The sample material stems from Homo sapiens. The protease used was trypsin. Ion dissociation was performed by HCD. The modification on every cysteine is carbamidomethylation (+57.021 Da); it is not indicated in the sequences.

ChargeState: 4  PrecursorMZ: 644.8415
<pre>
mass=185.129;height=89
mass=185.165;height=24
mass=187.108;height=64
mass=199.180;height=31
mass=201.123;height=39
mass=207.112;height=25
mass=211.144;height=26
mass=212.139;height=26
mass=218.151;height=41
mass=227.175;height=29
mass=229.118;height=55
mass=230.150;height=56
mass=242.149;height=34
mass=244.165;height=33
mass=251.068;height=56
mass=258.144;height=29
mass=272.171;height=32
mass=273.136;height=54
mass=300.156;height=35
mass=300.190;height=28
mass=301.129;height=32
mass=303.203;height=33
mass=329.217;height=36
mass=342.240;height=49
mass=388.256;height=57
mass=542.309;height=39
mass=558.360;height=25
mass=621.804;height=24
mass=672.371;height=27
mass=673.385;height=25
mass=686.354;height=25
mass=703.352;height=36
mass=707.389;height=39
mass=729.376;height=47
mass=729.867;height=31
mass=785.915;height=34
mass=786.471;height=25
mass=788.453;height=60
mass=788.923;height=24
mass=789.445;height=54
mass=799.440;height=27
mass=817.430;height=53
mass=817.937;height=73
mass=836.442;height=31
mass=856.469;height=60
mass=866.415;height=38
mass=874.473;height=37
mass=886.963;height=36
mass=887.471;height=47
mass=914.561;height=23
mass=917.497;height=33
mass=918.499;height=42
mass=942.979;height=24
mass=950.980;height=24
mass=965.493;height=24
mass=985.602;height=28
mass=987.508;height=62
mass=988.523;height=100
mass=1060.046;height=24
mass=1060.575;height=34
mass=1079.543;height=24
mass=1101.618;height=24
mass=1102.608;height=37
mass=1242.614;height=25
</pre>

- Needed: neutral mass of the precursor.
  2575.337 Da, which is the difference m/z − 1.00728 multiplied by 4.

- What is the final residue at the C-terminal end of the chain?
  K (lysine).

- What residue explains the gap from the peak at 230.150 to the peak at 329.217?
  For a gap of 99.067, the match is valine (V), with residue mass 99.068.

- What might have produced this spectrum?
  * TKVEAFQTTISKYFSERGDAVAK: very strong, 99%

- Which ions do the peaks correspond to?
  201.123 y2-NH3
212.139 b2-H2O
218.151 y2
230.150 b2
242.149 AVA internal
300.156 VEA internal
300.190 y3-NH3
329.217 b3
388.256 y4
621.804 y11++
729.376 y13++
785.915 y14++
836.442 y15++
886.963 y16++
887.471 b8-H2O
950.980 y17++
988.523 b9-H2O
1060.046 y19++
1079.543 y10
1242.614 y11

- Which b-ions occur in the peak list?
  b2 and b3.

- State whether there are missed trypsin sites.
  Yes, 3; the enzyme did not cut after K2, K12 and R17.